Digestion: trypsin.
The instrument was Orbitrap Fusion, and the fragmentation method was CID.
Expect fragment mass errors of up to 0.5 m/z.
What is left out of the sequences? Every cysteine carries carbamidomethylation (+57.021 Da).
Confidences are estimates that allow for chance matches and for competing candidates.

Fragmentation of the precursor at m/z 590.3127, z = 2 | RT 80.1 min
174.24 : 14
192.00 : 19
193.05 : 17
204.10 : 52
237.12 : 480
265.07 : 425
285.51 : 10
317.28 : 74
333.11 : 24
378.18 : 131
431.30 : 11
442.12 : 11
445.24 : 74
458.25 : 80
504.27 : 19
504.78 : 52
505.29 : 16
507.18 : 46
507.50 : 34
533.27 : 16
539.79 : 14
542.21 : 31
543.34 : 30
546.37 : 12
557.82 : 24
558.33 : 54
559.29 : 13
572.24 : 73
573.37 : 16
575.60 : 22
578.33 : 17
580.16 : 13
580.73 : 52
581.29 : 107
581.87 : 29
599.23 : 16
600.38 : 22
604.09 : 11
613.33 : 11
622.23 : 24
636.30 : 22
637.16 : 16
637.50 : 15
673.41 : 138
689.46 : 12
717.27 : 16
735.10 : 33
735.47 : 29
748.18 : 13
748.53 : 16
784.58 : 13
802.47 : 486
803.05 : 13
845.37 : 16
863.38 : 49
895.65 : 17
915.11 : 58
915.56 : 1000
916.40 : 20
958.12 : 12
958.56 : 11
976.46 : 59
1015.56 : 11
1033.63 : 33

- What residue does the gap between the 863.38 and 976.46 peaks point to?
  A gap of 113.08 fits leucine or isoleucine (L/I), residue mass 113.08.

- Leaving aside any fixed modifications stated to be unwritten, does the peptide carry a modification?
  No, none to report.

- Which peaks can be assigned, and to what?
  204.10 -> y2, 237.12 -> a2, 265.07 -> b2, 317.28 -> y3, 378.18 -> b3, 445.24 -> y4, 458.25 -> y8²⁺, 507.18 -> b4, 558.33 -> y5, 559.29 -> y5 isotope, 581.29 -> precursor-H2O²⁺, 622.23 -> b5, 673.41 -> y6, 735.47 -> b6, 802.47 -> y7, 863.38 -> b7, 915.56 -> y8, 916.40 -> y8 isotope, 976.46 -> b8, 1033.63 -> b9

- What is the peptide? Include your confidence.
  TYIEDLQLGK - very strong, 99%

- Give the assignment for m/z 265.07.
  At m/z 265.07 the ion is b2, which denotes the first 2 residues (TY), charge 1+.

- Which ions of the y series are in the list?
  y2, y3, y4, y5, y6, y7 and y8.